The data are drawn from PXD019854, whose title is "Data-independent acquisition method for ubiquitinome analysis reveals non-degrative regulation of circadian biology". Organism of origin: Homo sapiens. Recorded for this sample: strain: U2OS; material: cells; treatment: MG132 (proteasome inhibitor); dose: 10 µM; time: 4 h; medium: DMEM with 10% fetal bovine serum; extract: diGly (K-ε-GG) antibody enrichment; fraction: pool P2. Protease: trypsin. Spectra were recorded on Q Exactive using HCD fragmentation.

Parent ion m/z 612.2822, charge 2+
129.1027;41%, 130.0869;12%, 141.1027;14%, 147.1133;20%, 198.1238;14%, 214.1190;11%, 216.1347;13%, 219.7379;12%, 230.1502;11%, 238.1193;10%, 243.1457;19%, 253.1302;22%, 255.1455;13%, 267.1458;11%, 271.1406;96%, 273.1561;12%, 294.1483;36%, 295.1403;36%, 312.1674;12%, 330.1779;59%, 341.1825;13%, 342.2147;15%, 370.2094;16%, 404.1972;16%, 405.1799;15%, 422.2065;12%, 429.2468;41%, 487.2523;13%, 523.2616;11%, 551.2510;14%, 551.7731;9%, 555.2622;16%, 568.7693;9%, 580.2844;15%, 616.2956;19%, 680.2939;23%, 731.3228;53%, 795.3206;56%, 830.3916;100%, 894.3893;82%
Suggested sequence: SK(+114.04)VDEEQM(+15.99)K (99%)
Modifications: a diglycine remnant of ubiquitin on K2 and oxidation on M8
Calculated monoisotopic mass: 1222.5500 Da
Error: -0.1 ppm
Matched intensity: 64%
Cleavages seen: 8 of 8
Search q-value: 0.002
Protein match: X-ray repair cross-complementing protein 5 (XRCC5, P13010)
Protein positions: 324-332
Cleavage: one end was not made by the enzyme
Ion assignments:
129.1027;41% "y1-H2O", 130.0869;12% "y1-NH3", 141.1027;14% "?", 147.1133;20% "y1", 198.1238;14% "?", 214.1190;11% "?", 216.1347;13% "?", 219.7379;12% "?", 230.1502;11% "y2-CH4SO", 238.1193;10% "?", 243.1457;19% "?", 253.1302;22% "?", 255.1455;13% "?", 267.1458;11% "?", 271.1406;96% "?", 273.1561;12% "?", 294.1483;36% "y2", 295.1403;36% "?", 312.1674;12% "b2-H2O", 330.1779;59% "b2", 341.1825;13% "?", 342.2147;15% "?", 370.2094;16% "?", 404.1972;16% "y3-H2O", 405.1799;15% "y3-NH3", 422.2065;12% "y3", 429.2468;41% "b3", 487.2523;13% "y4-CH4SO", 523.2616;11% "?", 551.2510;14% "y4", 551.7731;9% "?", 555.2622;16% "?", 568.7693;9% "y8^2", 580.2844;15% "precursor-CH4SO^2", 616.2956;19% "y5-CH4SO", 680.2939;23% "y5", 731.3228;53% "y6-CH4SO", 795.3206;56% "y6", 830.3916;100% "y7-CH4SO", 894.3893;82% "y7"